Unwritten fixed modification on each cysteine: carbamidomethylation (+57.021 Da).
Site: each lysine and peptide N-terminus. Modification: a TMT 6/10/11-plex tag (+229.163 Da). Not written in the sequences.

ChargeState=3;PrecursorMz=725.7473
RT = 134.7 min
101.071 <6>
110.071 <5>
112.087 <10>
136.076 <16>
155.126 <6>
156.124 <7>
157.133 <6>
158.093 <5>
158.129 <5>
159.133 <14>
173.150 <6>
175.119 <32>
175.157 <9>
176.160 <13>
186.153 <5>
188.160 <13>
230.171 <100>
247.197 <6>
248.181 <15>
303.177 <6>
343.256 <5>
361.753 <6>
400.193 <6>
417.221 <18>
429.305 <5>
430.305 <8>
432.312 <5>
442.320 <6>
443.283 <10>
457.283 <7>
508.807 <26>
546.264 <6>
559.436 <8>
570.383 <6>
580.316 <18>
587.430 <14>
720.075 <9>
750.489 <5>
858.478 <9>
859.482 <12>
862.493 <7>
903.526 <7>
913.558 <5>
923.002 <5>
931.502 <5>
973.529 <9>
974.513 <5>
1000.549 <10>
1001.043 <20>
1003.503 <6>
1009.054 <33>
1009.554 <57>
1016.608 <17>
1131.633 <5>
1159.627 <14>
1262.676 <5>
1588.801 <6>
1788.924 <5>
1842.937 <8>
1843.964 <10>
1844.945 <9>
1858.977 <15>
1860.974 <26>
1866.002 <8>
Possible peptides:
#1 KYYMDLKENQR	very strong
Modified residues: only the fixed ones; Molecular formula: C89[13C]12H162N21[15N]3O26S; Theoretical neutral mass: 2174.2126 Da; Error: +3.4 ppm; Intensity explained: 45%; Bond coverage: 10 of 10; Protein match: Transcriptional activator protein Pur-alpha (Pura, P42669); Residues: 153-163; Protein's organism: Mus musculus; Measured neutral mass: 2174.220 Da; Stretches of unproven order: none
Peak identities: 101.07 immonium Q, 112.09 immonium R-NH3, 136.08 immonium Y, 158.09 y1-NH3+, 175.12 y1+, 230.17 cleaved tag, 303.18 y2+, 400.19 y3-NH3+, 417.22 y3+, 457.28 b3++, 508.81 y6++, 546.26 y4+, 559.44 a1+, 580.32 b5++, 587.43 b1+, 720.08 parent-NH3+++, 750.49 b2+, 903.53 y5+, 913.56 b3+, 1016.61 y6+, 1131.63 y7+, 1159.63 b5+, 1262.68 y8+, 1588.80 y10+

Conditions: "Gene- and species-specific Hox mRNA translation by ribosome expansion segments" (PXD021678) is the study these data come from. Sample from Mus musculus. 4xS1m aptamer RNA affinity pulldown from cryomilled lysates, RNase A elution, reduction/alkylation, trypsin digestion, C18 desalting, TMT 6plex labelling; nano-UPLC C18 180 min gradient, Orbitrap Elite data-dependent top-15 HCD. Conditions of this sample: strain: C3H/10T1/2; material: cell lysate; extract: 4xS1m aptamer RNA pulldown, RNase A eluate. Cleaved with trypsin. The measurements used LTQ Orbitrap Elite as the mass spectrometer and HCD for fragmentation.